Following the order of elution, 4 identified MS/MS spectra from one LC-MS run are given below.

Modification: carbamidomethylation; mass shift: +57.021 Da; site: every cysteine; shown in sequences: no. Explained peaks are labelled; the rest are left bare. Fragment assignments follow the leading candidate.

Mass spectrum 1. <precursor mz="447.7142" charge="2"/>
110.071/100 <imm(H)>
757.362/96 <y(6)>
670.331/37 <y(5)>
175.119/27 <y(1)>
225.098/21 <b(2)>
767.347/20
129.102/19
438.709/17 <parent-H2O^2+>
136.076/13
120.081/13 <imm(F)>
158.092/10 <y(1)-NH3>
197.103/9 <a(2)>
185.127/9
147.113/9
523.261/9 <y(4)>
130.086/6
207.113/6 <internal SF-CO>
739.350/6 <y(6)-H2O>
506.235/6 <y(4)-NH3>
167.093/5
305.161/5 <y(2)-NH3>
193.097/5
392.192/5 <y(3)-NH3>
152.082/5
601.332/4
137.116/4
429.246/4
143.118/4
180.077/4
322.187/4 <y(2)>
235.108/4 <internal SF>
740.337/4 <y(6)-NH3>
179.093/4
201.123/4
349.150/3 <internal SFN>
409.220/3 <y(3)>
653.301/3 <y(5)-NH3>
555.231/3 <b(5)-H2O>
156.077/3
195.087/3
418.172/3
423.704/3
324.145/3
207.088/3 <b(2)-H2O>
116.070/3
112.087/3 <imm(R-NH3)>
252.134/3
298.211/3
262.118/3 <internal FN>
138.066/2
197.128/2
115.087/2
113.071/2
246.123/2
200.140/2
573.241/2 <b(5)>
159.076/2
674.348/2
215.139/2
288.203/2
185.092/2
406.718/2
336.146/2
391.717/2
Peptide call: HSFNSFR, near certain
PTMs: none | Elemental formula: C40H55N13O11 | Explained intensity: 70% | Bonds covered: 6 of 6 | Neutral mass: 893.414 Da

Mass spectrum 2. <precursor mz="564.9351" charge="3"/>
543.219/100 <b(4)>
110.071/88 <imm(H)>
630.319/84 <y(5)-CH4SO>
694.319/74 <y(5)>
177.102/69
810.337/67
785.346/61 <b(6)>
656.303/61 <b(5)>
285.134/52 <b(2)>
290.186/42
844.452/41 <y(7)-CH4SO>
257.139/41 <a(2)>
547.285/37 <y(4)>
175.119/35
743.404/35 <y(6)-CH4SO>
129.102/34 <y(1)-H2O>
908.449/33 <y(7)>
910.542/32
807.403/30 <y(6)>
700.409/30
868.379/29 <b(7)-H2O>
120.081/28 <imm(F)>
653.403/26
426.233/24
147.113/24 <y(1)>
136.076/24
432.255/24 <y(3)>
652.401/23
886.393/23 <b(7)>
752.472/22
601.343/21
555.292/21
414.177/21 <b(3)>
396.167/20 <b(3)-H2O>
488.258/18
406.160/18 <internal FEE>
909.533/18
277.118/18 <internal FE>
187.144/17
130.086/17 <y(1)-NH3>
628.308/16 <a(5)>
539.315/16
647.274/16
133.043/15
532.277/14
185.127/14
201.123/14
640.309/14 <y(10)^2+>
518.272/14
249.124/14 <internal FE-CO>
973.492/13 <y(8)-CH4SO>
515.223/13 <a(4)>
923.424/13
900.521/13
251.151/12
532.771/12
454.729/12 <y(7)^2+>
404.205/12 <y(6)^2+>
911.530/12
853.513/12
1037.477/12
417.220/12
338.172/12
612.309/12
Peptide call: HFEELETIM[Oxidation]DREK, near certain
PTMs: oxidation on M9 | Elemental formula: C72H113N19O26S | Explained intensity: 60% | Bonds covered: 10 of 12 | Neutral mass: 1691.783 Da

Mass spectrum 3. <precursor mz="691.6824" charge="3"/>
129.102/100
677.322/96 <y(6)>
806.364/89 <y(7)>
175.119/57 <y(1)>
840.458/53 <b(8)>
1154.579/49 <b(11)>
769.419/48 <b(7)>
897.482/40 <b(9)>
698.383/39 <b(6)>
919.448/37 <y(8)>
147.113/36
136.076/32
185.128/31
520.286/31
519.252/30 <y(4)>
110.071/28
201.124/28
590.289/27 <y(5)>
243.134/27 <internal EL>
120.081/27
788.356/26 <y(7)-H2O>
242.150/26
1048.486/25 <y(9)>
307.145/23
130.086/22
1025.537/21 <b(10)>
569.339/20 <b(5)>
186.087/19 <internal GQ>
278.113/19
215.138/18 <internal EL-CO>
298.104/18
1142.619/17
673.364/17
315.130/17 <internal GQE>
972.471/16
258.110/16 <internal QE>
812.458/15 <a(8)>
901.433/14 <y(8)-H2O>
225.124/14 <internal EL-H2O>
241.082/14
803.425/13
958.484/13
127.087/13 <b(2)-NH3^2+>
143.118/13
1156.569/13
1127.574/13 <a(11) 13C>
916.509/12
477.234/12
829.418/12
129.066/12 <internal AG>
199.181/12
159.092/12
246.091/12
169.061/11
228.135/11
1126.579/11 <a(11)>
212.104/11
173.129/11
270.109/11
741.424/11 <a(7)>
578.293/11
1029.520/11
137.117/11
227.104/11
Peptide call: LREAVEAAGQELESASQER, very likely
PTMs: none | Elemental formula: C84H141N27O34 | Explained intensity: 55% | Bonds covered: 12 of 18 | Neutral mass: 2072.025 Da

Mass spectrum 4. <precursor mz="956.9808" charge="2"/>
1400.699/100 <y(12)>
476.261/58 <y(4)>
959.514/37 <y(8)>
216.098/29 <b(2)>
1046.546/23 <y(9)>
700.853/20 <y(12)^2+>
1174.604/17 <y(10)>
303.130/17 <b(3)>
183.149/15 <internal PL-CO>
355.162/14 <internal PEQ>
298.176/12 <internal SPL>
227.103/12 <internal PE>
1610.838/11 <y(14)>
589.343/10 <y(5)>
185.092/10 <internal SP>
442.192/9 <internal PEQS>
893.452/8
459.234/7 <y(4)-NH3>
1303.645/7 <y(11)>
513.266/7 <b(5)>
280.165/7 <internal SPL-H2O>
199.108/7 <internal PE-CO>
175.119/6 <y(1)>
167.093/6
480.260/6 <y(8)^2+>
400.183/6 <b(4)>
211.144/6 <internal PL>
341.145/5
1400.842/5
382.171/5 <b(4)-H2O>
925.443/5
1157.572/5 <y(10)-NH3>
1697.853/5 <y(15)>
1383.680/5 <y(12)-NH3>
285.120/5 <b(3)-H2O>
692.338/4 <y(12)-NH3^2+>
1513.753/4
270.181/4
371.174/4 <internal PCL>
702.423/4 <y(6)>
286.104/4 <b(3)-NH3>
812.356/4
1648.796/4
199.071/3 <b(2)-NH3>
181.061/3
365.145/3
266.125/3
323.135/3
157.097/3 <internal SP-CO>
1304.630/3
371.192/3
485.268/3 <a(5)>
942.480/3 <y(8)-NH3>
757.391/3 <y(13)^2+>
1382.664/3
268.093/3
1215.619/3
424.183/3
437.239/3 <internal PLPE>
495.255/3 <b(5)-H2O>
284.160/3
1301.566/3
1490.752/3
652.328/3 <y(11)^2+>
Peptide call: SQSPLPEQSPCLLPGFR, near certain
PTMs: only the fixed ones | Elemental formula: C84H133N23O26S | Explained intensity: 86% | Bonds covered: 12 of 16 | Neutral mass: 1911.947 Da

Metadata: The origin of the sample is Homo sapiens. Recorded for this sample: clinical group: histologically normal; time: adult; material: B cells; extract: SDS-PAGE gel protein fractionation; method: gel fractionation, LTQ Orbitrap Elite; fraction: 04. Protease for the digest: trypsin. Which fragmentation method? HCD.